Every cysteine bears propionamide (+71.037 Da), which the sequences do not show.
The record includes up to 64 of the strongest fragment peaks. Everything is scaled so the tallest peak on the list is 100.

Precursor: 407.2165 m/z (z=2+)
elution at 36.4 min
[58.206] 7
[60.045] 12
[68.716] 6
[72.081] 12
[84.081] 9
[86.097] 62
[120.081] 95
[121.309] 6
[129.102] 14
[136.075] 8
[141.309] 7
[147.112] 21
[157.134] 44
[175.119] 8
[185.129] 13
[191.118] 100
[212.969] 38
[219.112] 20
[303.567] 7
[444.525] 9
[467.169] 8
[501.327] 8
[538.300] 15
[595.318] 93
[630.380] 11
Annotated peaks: 175.12 -> y1 +R, 538.30 -> y4 +YLS, 595.32 -> y5 +G, 219.11 -> b2 +AF, 191.12 -> a2, 60.05 -> imm. S, 86.10 -> imm. L/I, 120.08 -> imm. F, 136.08 -> imm. Y
Peptide call: AFGYLSR
Confidence: likely
Precursor neutral mass: 812.418 Da

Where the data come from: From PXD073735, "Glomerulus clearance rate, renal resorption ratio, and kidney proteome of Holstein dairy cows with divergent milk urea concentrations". Species of origin: Bos taurus. Sample conditions: strain: German Holstein; material: kidney cortex and medulla; medium: total mixed ration, 15% crude protein. Peptides were generated by digestion with trypsin. Acquisition was done on Q Exactive HF.